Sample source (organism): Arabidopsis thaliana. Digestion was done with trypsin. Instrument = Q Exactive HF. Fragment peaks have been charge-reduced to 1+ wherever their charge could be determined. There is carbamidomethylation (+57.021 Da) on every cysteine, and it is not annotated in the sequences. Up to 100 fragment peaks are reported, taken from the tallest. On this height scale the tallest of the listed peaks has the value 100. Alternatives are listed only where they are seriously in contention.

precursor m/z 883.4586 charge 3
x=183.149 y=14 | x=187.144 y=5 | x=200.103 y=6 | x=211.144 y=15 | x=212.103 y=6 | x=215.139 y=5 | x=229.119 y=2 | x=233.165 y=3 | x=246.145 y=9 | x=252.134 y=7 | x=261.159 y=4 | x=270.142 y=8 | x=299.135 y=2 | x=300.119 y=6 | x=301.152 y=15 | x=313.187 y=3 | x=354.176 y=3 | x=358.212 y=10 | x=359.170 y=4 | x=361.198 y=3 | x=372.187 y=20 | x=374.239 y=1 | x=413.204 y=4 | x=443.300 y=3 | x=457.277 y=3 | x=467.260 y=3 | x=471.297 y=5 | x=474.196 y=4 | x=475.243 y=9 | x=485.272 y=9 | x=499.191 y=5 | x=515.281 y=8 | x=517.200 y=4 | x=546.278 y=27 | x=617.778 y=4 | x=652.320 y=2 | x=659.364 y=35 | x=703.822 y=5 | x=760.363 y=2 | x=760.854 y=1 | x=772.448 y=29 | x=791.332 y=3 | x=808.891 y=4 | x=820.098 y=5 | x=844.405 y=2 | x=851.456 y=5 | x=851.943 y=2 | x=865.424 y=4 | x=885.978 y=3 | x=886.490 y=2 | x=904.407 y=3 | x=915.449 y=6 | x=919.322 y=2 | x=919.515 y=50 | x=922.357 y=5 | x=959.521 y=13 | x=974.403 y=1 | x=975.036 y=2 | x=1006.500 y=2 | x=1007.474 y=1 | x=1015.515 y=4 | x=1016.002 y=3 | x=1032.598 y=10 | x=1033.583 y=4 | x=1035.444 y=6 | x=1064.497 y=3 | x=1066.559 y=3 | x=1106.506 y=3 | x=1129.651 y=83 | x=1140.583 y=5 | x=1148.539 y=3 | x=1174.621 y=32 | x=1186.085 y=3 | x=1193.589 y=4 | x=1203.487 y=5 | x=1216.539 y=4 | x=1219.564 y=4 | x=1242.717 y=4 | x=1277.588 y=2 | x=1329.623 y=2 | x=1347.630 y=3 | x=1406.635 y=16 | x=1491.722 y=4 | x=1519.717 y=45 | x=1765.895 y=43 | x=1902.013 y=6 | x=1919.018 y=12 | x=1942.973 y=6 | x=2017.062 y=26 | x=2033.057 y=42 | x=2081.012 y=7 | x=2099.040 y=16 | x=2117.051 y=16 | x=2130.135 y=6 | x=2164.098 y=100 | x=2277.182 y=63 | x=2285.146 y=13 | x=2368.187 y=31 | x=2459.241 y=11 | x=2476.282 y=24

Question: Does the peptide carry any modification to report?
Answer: Modifications to report: none.

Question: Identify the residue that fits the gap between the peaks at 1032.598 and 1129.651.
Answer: With a residue mass of 97.053, proline (P) matches the gap of 97.053.

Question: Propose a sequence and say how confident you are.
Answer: TAQALMDFNREELPLFILANWR (very strong, 99%)

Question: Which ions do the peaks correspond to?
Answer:
- 361.198: y2 +WR
- 475.243: y3 +N
- 546.278: y4 +A
- 659.364: y5 +L
- 772.448: y6 +I
- 919.515: y7 +F
- 1032.598: y8 +L
- 1129.651: y9 +P
- 885.978: y14++
- 959.521: y15++ +F
- 2033.057: y16 +D
- 2164.098: y17 +M
- 2277.182: y18 +L
- 1174.621: y19++ +A
- 2476.282: y20 +Q
- 301.152: b3 +TAQ
- 372.187: b4 +A
- 485.272: b5 +L
- 1148.539: b10
- 1277.588: b11 +E
- 1406.635: b12 +E
- 703.822: b12++
- 1519.717: b13 +L
- 760.363: b13++
- 808.891: b14++ +P
- 865.424: b15++ +L
- 2459.241: y20-NH3
- 354.176: b4-H2O
- 467.260: b5-H2O
- 457.277: a5
- 1491.722: a13
- 183.149: int. LP-CO
- 200.103: int. AQ
- 211.144: int. LP
- 233.165: int. LF-CO
- 261.159: int. LF
- 313.187: int. QAL
- 358.212: int. PLF
- 471.297: int. LPLF

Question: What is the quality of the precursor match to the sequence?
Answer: By calculation the m/z is 883.4600, which means an error of -1.5 ppm.

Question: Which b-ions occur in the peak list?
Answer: b3, b4, b5, b10, b11, b12, b13, b14 and b15.

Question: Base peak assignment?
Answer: The ion y17 accounts for m/z 2164.098: the last 17 residues (MDFNREELPLFILANWR), charge 1+.

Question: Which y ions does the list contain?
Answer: y2, y3, y4, y5, y6, y7, y8, y9, y14, y15, y16, y17, y18, y19 and y20.